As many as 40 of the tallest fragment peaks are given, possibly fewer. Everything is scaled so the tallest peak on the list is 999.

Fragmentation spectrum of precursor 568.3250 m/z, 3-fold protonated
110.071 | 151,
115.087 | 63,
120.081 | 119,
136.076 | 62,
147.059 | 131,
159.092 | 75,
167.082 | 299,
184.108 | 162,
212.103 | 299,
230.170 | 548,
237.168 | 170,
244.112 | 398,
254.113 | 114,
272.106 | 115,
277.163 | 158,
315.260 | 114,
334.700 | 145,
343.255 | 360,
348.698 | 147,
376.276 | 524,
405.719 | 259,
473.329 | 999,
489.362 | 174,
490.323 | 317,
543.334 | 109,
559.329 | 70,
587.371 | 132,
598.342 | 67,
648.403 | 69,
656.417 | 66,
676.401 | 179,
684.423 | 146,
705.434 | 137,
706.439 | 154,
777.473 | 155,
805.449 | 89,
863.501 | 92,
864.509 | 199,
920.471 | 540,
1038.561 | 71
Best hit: [TMT6plex]-LFWEDVPNPK[TMT6plex] 99%
Modified residues: a TMT 6/10/11-plex tag on the N-terminus and a TMT 6/10/11-plex tag on K10
Calculated monoisotopic mass: 1701.9496 Da
Precursor mass error: +2.1 ppm
Bond coverage: 9 of 9
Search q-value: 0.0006
Neutral mass: 1701.953 Da
Peak assignments: 120.081 = imm(F) | 159.092 = imm(W) | 184.108 = int(PN-CO) | 212.103 = int(PN) | 230.170 = whole tag | 237.168 = y2++ | 315.260 = a1+ | 343.255 = b1+ | 376.276 = y1+ | 473.329 = y2+ | 490.323 = b2+ | 587.371 = y3+ | 648.403 = a3+ | 676.401 = b3+ | 684.423 = y4+ | 805.449 = b4+ | 920.471 = b5+

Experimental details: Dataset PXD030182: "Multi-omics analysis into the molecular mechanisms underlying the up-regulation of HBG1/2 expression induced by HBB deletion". Material from Homo sapiens was analysed. Proteins were cut into peptides with trypsin. MS instrument: LTQ Orbitrap | fragmentation: HCD.